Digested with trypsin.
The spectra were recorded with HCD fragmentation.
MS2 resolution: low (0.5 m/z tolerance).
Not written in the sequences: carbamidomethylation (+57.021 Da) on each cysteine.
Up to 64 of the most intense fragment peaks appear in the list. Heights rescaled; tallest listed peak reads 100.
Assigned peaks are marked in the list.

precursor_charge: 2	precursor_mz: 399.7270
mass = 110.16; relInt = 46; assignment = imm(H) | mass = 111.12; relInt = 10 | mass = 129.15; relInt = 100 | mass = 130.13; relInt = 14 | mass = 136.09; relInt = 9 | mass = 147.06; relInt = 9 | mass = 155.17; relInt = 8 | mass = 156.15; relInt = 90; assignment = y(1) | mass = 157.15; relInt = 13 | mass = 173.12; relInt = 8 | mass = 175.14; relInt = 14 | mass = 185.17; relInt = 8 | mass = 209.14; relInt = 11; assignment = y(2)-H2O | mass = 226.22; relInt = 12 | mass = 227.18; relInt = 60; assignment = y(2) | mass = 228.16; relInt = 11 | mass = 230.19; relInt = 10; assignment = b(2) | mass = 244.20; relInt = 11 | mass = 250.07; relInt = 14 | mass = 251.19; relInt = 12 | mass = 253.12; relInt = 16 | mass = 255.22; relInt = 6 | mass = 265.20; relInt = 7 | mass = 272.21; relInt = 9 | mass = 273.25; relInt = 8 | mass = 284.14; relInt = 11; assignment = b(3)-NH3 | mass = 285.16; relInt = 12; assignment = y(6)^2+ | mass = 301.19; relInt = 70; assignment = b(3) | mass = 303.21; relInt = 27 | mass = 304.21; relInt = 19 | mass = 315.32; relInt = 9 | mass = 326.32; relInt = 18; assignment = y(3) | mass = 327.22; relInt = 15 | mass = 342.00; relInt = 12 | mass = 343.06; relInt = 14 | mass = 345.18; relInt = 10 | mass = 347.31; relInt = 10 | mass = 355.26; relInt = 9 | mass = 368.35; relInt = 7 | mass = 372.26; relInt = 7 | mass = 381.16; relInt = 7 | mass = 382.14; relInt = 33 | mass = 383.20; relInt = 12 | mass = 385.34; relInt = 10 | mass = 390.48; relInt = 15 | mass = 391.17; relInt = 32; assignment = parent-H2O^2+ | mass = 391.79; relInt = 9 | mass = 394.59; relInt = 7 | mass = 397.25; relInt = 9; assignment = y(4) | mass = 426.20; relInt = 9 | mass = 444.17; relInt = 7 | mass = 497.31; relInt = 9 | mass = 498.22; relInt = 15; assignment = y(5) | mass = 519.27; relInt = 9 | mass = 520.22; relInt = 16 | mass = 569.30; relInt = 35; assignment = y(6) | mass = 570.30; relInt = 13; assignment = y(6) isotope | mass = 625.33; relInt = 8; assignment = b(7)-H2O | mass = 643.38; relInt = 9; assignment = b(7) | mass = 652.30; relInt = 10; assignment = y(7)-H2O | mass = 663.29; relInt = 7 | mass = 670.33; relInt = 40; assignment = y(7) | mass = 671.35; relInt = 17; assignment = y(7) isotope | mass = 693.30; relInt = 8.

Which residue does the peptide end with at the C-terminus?
That is histidine (H).

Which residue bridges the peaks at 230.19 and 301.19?
The difference is 71.00, which corresponds to alanine (A), residue mass 71.04.

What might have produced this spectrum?
1) KTATAVAH: 99%

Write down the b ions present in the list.
b2, b3 and b7.

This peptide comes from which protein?
Small ribosomal subunit protein uS9 (Rps16, P14131), residues 17 to 24.